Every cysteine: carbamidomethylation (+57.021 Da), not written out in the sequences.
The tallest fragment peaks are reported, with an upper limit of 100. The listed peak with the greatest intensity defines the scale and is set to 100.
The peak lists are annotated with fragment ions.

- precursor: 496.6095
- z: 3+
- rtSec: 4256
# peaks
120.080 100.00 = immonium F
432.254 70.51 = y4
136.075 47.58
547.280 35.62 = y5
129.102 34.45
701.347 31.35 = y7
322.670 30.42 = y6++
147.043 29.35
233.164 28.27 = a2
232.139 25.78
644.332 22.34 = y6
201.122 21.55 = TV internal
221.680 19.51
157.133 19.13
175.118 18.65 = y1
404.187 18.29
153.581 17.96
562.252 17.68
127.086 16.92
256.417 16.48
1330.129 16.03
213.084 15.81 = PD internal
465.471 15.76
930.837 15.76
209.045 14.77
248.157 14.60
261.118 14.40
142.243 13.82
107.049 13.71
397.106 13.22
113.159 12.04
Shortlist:
1. FLTVAALAGPDGTVR (prob. 0.90)
Calculated mass: 1486.8144 Da | Protein: dITP/XTP pyrophosphatase (NITMOv2_2362, A0A0K2GDU1) | Position in protein: 119-133 | Taxon: Nitrospira moscoviensis | Precursor neutral mass: 1486.807 Da | Order taken from the database: F1-A8, G12-V14

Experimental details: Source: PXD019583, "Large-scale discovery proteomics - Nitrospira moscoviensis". The sample material stems from Nitrospira moscoviensis. The sample: run type: fraction series; strain: M-1; genome: NZ_CP011801.1; material: cells; medium: NOB mineral salts medium with nitrite; setting: membrane bioreactor, steady state; extract: soluble protein fraction, high pH reversed-phase fractionated; fraction: high pH fraction 7. Protease for the digest: trypsin. Source instrument: Q Exactive.